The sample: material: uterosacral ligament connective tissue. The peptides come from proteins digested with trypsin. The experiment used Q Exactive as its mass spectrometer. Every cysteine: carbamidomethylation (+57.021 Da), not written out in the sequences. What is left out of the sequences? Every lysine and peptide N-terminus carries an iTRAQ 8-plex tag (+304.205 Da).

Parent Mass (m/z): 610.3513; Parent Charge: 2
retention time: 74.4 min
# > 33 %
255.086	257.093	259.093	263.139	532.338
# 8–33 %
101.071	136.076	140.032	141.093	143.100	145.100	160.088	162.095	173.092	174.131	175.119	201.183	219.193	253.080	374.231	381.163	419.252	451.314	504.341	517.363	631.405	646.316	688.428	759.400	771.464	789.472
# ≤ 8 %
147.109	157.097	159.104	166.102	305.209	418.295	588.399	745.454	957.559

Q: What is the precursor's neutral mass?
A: Multiplying (m/z − 1.00728) by 2 gives a neutral mass of 1218.688 Da.

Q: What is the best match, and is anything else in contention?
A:
#1 GGLVGTPAPF (prob. 0.99)

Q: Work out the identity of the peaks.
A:
263.139,y2
419.252,b2
532.338,b3
631.405,b4
688.428,b5
789.472,b6
957.559,b8
771.464,b6-H2O
504.341,a3
305.209,cleaved tag

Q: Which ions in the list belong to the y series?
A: y2.

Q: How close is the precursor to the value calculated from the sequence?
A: Error in ppm: -2.9 (calculated m/z 610.3530).

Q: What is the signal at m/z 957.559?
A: The ion b8 gives the peak at m/z 957.559; it corresponds to the first 8 residues (GGLVGTPA), charge 1+.